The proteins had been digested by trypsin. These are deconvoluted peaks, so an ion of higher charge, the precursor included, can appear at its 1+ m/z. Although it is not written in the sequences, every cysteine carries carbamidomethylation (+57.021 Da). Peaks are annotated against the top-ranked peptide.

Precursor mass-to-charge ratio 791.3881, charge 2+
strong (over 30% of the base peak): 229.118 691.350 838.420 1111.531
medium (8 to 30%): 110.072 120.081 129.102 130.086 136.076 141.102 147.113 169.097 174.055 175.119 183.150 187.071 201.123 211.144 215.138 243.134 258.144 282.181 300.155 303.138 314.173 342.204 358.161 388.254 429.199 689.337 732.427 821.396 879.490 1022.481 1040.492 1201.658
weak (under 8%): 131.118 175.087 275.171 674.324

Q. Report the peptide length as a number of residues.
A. It contains 14 residues.

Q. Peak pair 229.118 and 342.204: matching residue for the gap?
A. The match is leucine or isoleucine (L/I): gap 113.086, residue mass 113.084.

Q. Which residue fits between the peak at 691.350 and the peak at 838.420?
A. Difference 147.070, in line with phenylalanine (F) (residue mass 147.068).

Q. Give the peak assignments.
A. 175.119 is y1 +R; 691.350 is y7; 838.420 is y8 +F; 1040.492 is y9 +W[+15.9949]; 1111.531 is y10 +A; 229.118 is b2 +LD; 342.204 is b3 +L; 674.324 is y7-NH3; 821.396 is y8-NH3; 1022.481 is y9-H2O; 201.123 is a2; 215.138 is int(LE-CO); 243.134 is int(LE); 314.173 is int(LEA); 358.161 is int(DLE); 429.199 is int(DLEA); 120.081 is imm(F)

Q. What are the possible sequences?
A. LDLEAW[+15.9949]FPGSGAFR
Match probability: 90%

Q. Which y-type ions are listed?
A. y1, y7, y8, y9 and y10.